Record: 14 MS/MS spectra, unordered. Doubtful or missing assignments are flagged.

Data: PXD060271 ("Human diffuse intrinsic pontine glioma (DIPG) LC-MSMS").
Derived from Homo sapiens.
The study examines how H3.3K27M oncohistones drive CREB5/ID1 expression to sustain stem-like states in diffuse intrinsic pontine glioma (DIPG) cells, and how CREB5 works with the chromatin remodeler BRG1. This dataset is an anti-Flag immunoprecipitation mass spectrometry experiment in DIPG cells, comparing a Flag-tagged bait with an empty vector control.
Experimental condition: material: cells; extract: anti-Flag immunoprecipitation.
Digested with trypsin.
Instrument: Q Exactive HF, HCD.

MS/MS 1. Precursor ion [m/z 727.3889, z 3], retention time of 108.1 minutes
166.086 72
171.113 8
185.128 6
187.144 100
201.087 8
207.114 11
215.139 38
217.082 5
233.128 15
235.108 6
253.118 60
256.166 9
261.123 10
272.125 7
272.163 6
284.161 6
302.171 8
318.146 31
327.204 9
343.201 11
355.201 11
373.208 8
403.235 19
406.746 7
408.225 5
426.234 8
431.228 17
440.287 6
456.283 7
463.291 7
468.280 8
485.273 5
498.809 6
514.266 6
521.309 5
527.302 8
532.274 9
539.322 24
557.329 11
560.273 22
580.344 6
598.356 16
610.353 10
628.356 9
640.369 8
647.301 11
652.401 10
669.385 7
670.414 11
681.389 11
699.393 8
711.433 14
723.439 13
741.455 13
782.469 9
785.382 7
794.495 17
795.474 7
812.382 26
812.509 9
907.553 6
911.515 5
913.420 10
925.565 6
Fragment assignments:
187.144	a2
166.086	y1
253.118	y2
215.139	b2
318.146	PYG internal
812.382	y7
539.322	b6-H2O
560.273	PYGIE internal
431.228	PYGI internal
233.128	PY-CO internal
741.455	b8
723.439	b8-H2O
355.201	b4-H2O
647.301	PYGIES internal
557.329	b6
670.414	b7
261.123	PY internal
652.401	b7-H2O
327.204	AIAA internal
256.166	ALA internal
201.087	AE internal
171.113	GI internal
373.208	b4
468.280	b5-H2O
302.171	b3
272.125	AEA internal
925.565	b10
272.163	ISA internal
235.108	y2-H2O
907.553	b10-H2O
284.161	b3-H2O
185.128	AL internal
217.082	ES internal
Peptide matches:
- TISALAIAALAEAATPYGIESF (prob. 0.99)
Theoretical neutral mass: 2179.1413 Da
Explained intensity: 69%
Cleavages seen: 10 of 21

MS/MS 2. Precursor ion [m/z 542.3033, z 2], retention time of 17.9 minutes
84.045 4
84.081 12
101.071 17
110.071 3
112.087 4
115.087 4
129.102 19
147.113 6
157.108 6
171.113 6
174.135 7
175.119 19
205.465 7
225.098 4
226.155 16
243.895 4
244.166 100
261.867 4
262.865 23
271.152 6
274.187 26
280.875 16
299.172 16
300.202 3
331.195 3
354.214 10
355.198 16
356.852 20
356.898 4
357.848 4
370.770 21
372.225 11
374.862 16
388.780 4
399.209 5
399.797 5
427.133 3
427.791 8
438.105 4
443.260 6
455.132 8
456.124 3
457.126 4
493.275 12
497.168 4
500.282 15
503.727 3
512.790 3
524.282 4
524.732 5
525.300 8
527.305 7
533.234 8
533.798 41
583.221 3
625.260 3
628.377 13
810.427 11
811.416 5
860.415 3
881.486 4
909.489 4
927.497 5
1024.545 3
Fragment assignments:
274.187	y2
175.119	y1
101.071	Q immonium
84.081	K-NH3 immonium
810.427	b6
527.305	b4
157.108	y1-H2O
271.152	b2
399.209	b3
927.497	y7
909.489	b7
112.087	R-NH3 immonium
84.045	Q-NH3 immonium
Peptide matches:
- RNQKPE(cam)VR (prob. 0.35)
- RNQK(cam)PEVR (prob. 0.35)

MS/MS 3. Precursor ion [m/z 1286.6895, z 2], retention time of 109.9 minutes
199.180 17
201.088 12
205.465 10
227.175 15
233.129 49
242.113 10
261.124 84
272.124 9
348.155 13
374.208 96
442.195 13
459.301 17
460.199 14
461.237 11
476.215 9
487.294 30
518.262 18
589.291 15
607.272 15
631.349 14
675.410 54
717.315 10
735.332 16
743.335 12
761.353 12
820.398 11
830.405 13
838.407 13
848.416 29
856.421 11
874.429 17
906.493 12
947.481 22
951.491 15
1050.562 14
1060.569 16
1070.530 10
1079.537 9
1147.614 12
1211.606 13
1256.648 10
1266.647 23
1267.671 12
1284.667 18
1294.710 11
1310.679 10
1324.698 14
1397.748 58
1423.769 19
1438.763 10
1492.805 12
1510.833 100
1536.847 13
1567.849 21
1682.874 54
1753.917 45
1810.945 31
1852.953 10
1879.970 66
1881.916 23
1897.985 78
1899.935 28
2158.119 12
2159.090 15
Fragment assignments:
1510.833	b14
374.208	PYL internal
261.124	PY internal
1897.985	b19
1879.970	b19-H2O
1397.748	b13
1682.874	b16
675.410	y6
233.129	PY-CO internal
1753.917	b17
1810.945	b18
487.294	PYLI internal
848.416	b8
1266.647	b12-H2O
947.481	b9
1567.849	b15
1284.667	b12
199.180	LL-CO internal
735.332	b7
1060.569	b10
227.175	LL internal
607.272	b6
460.199	b5
830.405	b8-H2O
348.155	EAF internal
442.195	b5-H2O
2158.119	b21
1492.805	b14-H2O
1147.614	b11
201.088	AE internal
461.237	SPYL internal
242.113	b3-H2O
1070.530	b21-H2O^2
717.315	b7-H2O
1079.537	b21^2
476.215	EAFQ internal
272.124	AEA internal
Peptide matches:
- STAEAFQIVLSHLLGDAGSPYLIGL (prob. 0.99)
Theoretical neutral mass: 2571.3585 Da
Explained intensity: 74%
Cleavages seen: 16 of 24

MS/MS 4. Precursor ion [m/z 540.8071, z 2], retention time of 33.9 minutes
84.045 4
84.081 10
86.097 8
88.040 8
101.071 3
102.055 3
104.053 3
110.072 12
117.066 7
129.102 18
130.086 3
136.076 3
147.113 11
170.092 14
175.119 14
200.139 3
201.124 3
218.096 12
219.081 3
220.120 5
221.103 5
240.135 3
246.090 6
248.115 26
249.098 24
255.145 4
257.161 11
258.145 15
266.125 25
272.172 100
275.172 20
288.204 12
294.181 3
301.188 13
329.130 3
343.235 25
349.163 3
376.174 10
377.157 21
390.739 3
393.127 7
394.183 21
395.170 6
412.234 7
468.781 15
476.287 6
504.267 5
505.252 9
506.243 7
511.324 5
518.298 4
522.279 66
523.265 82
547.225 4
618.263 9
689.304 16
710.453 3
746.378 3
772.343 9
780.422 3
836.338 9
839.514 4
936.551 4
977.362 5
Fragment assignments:
129.102	y1-H2O
468.781	y9^2
301.188	y3
147.113	y1
84.081	K-NH3 immonium
86.097	L/I immonium
117.066	a1
511.324	y5
84.045	E-H2O immonium
936.551	y9
102.055	E immonium
130.086	y1-NH3
780.422	b7
710.453	y7
Peptide matches:
- (cam)-SPEAKPLPGK (prob. 0.40)

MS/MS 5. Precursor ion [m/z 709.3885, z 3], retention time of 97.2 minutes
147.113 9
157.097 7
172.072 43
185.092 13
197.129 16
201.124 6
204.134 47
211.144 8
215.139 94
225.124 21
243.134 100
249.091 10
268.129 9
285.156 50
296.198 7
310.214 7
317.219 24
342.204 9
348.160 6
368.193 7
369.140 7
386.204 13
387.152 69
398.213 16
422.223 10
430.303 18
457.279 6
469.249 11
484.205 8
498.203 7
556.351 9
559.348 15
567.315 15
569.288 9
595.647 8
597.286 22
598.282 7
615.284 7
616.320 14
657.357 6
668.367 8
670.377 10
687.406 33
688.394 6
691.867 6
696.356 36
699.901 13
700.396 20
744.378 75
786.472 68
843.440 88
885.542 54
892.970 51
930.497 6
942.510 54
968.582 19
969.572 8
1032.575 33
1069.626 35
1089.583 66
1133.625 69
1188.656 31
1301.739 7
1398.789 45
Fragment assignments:
243.134	b2
215.139	a2
843.440	y8
744.378	y7
387.152	PSSD internal
1089.583	y10
942.510	y9
892.970	y17^2
204.134	y2
1398.789	y13
1188.656	y11
597.286	PSSDPI internal
225.124	b2-H2O
700.396	y13^2 isotope
398.213	y3
197.129	VP internal
616.320	y5
699.901	y13^2
185.092	PS internal
469.249	y4
422.223	y8^2
342.204	b3
147.113	y1
556.351	PIVFV internal
211.144	PI internal
484.205	PSSDP internal
595.647	y17^3
1301.739	y12
157.097	VG internal
310.214	LVP internal
457.279	PIVF internal
Peptide matches:
- ELVPSSDPIVFVVGAFAH(cam)GK (prob. 0.90)
Theoretical neutral mass: 2125.1208 Da
Explained intensity: 59%
Cleavages seen: 14 of 19

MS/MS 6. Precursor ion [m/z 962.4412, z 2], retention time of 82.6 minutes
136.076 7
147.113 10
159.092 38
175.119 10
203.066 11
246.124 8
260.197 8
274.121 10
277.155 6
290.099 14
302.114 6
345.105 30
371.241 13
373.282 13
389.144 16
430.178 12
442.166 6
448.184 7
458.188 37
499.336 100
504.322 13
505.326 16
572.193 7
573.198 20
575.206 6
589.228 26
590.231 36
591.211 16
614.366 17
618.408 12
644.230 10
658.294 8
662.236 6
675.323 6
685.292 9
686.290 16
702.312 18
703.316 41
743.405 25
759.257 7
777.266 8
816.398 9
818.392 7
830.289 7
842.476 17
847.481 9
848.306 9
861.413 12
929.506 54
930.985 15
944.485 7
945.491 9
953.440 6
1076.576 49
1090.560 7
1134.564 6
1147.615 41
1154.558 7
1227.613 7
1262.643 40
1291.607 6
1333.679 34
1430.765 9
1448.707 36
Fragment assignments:
499.336	y4
929.506	y8
1076.576	y9
1147.615	y10
1262.643	y11
159.092	W immonium
1448.707	y13
1333.679	y12
743.405	y6
573.198	b5-H2O
842.476	y7
614.366	y5
591.211	b5
389.144	DSW internal
290.099	b3
861.413	y15^2
203.066	b2
274.121	SW internal
147.113	y1
644.230	b6-H2O
848.306	b8
777.266	b7
246.124	SW-CO internal
759.257	b7-H2O
830.289	b8-H2O
953.440	parent-H2O^2
302.114	WD internal
Peptide matches:
- SDSWDADAFSVEDPVRK (prob. 0.99)
Theoretical neutral mass: 1922.8646 Da
Explained intensity: 57%
Cleavages seen: 13 of 16

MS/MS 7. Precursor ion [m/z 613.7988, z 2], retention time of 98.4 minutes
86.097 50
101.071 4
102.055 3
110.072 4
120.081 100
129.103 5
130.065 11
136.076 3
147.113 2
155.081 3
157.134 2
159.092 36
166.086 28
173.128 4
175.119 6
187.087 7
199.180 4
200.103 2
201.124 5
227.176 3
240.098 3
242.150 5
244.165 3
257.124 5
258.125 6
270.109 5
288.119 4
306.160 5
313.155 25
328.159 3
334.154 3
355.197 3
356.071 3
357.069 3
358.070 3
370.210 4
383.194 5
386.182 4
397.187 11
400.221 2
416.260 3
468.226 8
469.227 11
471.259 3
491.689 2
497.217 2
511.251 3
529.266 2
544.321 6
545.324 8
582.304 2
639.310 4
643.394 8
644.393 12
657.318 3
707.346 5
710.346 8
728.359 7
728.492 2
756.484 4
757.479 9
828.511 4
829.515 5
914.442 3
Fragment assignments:
120.081	F immonium
86.097	L/I immonium
159.092	W immonium
166.086	y1
313.155	y2
710.346	b7-H2O
728.359	b7
258.125	AW internal
242.150	LQ internal
306.160	WF-CO internal
270.109	b3-H2O
383.194	b4-H2O
257.124	QQ internal
639.310	b6-H2O
288.119	b3
101.071	Q immonium
386.182	QAW internal
370.210	LQQ internal
914.442	b8
511.251	b5-H2O
334.154	WF internal
102.055	a1
657.318	b6
200.103	QA internal
400.221	SALQ internal
529.266	b5
Peptide matches:
- ESALQQAWFF (prob. 0.99)
Theoretical neutral mass: 1225.5768 Da
Explained intensity: 64%
Cleavages seen: 6 of 9

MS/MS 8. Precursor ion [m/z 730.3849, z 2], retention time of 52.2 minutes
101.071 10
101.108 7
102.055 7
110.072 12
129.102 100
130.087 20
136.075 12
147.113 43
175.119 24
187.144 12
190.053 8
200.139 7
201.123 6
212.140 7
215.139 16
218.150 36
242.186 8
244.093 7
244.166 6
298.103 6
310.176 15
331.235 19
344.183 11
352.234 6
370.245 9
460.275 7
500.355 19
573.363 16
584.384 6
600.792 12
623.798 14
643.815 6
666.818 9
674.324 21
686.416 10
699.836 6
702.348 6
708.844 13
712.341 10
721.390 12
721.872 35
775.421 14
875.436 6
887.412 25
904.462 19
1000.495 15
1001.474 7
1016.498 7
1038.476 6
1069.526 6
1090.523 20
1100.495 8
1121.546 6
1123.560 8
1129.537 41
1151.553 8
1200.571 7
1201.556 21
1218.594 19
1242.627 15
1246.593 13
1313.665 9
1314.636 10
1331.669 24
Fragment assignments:
129.102	y1-H2O
147.113	y1
1129.537	b9
218.150	y2
721.872	parent-NH3^2
887.412	b7
1331.669	y11
1201.556	y10-NH3
130.087	y1-NH3
1090.523	y9
904.462	y8
331.235	y3
1218.594	y10
573.363	y5
1000.495	b8
1242.627	b10
775.421	y7
600.792	y10-H2O^2
1314.636	y11-NH3
101.071	Q immonium
370.245	b3
1313.665	b11
242.186	b2
460.275	y4
102.055	E immonium
1200.571	y10-H2O
101.108	a1
200.139	y2-H2O
352.234	b3-H2O
201.123	y2-NH3
Peptide matches:
- KLQE(cam)ESDLELAK (prob. 0.75)

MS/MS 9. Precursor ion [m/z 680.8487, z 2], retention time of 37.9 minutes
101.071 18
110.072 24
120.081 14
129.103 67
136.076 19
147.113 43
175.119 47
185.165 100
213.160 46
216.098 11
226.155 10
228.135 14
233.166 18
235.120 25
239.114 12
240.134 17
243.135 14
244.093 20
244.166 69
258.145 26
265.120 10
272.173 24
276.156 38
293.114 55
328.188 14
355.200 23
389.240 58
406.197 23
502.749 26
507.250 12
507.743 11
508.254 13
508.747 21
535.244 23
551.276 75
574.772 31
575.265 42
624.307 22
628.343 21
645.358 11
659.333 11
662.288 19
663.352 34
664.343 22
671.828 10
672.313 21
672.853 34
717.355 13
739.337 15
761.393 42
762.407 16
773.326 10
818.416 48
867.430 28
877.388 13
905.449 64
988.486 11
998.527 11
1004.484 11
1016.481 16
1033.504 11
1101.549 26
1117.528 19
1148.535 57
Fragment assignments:
185.165	a2
244.166	y2
129.103	y1-H2O
905.449	y8
1148.535	y10
818.416	y7
213.160	b2
147.113	y1
761.393	y6
574.772	y10^2
110.072	H immonium
355.200	y3-H2O
624.307	y11^2
664.343	y5
508.747	y9-NH3^2
244.093	DQ internal
1117.528	b10
101.071	Q immonium
1016.481	y9-NH3
328.188	b3
508.254	y9-H2O^2
988.486	b9
1033.504	y9
216.098	QS internal
226.155	y2-H2O
Peptide matches:
- LVDQSGPPH(cam)EPK (prob. 0.70)

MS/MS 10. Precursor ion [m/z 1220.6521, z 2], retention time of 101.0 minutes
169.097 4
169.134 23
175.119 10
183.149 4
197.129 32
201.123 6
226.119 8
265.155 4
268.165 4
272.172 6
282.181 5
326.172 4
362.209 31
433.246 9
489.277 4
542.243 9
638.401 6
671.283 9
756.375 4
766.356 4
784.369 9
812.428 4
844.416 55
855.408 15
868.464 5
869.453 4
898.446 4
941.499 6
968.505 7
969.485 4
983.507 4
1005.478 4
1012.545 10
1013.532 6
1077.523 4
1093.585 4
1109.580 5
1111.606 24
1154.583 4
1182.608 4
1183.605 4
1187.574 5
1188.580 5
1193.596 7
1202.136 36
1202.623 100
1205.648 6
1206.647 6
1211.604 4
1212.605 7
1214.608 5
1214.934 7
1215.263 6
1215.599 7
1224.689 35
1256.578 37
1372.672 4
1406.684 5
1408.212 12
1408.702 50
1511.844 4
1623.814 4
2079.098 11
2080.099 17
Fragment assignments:
1224.689	b12
362.209	y3
1111.606	b11
2080.099	b20 isotope
2079.098	b20
1012.545	b10
433.246	y4
226.119	b2-H2O
941.499	b9
265.155	y2
1093.585	b11-H2O
Peptide matches:
- KDPALLSSEAVLPDLTDELAPVF (prob. 0.90)
Theoretical neutral mass: 2439.2785 Da
Explained intensity: 21%
Cleavages seen: 7 of 22

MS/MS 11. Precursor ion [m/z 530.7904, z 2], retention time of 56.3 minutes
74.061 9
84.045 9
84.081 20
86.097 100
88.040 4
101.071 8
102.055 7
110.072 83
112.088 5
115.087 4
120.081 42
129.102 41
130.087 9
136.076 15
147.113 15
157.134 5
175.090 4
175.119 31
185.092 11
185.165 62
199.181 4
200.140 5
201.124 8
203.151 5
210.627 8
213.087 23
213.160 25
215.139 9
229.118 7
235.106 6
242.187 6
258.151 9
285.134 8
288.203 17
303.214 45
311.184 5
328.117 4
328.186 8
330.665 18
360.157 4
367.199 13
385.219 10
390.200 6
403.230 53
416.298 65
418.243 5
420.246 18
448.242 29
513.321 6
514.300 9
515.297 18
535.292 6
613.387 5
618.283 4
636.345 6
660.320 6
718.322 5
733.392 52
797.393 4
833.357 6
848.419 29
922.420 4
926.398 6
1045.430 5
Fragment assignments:
86.097	L/I immonium
185.165	a2
733.392	y6
129.102	y1-H2O
848.419	y7
213.160	b2
84.081	K-NH3 immonium
147.113	y1
367.199	y6^2
74.061	T immonium
130.087	y1-NH3
328.186	b3
636.345	y5
242.187	y2-H2O
535.292	y4
88.040	D immonium
Peptide matches:
- VLDPTC(pam)TIK (prob. 0.75)

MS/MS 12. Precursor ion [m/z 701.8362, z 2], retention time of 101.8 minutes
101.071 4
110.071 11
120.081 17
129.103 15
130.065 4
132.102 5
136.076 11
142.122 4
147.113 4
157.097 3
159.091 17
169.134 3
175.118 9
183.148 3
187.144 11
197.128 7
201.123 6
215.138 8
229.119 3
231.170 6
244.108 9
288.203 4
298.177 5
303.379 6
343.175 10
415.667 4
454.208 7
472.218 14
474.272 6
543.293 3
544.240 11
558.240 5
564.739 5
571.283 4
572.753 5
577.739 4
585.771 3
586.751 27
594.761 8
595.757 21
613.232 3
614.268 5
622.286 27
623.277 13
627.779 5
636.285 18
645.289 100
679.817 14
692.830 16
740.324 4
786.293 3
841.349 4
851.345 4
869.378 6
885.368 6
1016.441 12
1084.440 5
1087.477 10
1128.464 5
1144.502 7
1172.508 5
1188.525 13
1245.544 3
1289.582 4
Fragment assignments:
159.091	W immonium
120.081	F immonium
692.830	parent-H2O^2
1188.525	y10
1016.441	y8
187.144	a2
343.175	VWG internal
1087.477	y9
215.138	b2
197.128	b2-H2O
1144.502	a10
869.378	y7
474.272	y4
231.170	y2
298.177	b3-H2O
132.102	y1
1172.508	b10
1289.582	y11
740.324	y6
Peptide matches:
- LTTAFEEVWGVI with a potassium ion in place of a proton (+37.956 Da) (unlocalised) (prob. 0.90)

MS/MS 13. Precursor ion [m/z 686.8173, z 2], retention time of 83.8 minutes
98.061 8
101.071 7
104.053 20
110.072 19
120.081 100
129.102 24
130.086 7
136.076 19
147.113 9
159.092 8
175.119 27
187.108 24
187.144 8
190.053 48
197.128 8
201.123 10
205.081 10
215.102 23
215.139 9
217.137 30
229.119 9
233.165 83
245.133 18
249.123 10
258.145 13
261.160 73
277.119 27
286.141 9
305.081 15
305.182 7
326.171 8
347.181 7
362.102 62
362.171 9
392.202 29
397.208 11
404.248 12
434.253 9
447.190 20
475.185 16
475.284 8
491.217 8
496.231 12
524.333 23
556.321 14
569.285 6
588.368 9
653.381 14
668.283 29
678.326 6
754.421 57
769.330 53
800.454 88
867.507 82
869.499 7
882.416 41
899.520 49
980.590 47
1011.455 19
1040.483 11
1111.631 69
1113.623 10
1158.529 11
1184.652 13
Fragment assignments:
120.081	F immonium
769.330	y6
882.416	y7
668.283	y5
175.119	y1
187.108	a2
215.102	b2
1011.455	y8
496.231	y3
1158.529	y9
362.171	b3
491.217	b4
Peptide matches:
- DVFELTGDFC(pam)R (prob. 0.75)

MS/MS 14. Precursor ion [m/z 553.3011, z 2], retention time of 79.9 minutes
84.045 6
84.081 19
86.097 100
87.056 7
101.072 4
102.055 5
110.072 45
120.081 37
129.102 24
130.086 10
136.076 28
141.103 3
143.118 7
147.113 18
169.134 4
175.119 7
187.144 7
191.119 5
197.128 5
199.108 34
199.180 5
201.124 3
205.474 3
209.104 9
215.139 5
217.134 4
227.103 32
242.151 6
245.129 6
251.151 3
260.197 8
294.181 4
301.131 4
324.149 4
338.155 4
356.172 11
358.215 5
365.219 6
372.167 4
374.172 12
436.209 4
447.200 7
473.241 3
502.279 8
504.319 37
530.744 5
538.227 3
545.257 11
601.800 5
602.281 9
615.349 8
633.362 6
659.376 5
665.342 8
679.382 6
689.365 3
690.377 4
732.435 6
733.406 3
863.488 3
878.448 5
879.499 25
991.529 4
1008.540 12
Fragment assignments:
86.097	L/I immonium
120.081	F immonium
504.319	y4
199.108	a2
227.103	b2
879.499	y7
129.102	y1-H2O
84.081	K-NH3 immonium
147.113	y1
1008.540	y8
374.172	b3
130.086	y1-NH3
602.281	b5
260.197	y2
615.349	y5-H2O
732.435	y6
633.362	y5
84.045	E-H2O immonium
245.129	PF internal
358.215	PFL internal
102.055	E immonium
217.134	PF-CO internal
473.241	b4
Peptide matches:
- PEFVEPFLK (prob. 0.99)
Theoretical neutral mass: 1104.5855 Da
Explained intensity: 60%
Cleavages seen: 7 of 8